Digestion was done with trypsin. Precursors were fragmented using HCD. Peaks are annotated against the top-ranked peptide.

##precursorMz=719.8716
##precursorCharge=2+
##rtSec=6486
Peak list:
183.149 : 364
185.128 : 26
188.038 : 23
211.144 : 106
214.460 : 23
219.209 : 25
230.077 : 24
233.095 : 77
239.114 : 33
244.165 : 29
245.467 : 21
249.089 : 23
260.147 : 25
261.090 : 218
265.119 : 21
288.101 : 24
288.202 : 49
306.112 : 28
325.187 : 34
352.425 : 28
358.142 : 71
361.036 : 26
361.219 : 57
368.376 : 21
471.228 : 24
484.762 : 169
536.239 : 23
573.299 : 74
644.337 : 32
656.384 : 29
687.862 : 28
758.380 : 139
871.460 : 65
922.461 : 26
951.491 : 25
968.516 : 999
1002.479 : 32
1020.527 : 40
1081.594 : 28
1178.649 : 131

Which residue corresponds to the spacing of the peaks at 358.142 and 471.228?
The gap amounts to 113.086; the matching residue is leucine or isoleucine (L/I) at residue mass 113.084.

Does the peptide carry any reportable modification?
No, none to report.

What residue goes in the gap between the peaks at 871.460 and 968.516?
With a residue mass of 97.053, proline (P) matches the gap of 97.056.

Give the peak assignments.
361.219 = y3, 573.299 = y5, 644.337 = y6, 758.380 = y7, 871.460 = y8, 968.516 = y9, 484.762 = y9++, 1081.594 = y10, 1178.649 = y11, 261.090 = b2, 358.142 = b3, 471.228 = b4, 951.491 = y9-NH3, 233.095 = a2, 183.149 = int(PI-CO), 211.144 = int(PI), 325.187 = int(PIN)

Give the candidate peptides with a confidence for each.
{"MEPIPINAPDSVR": "near certain, 99%"}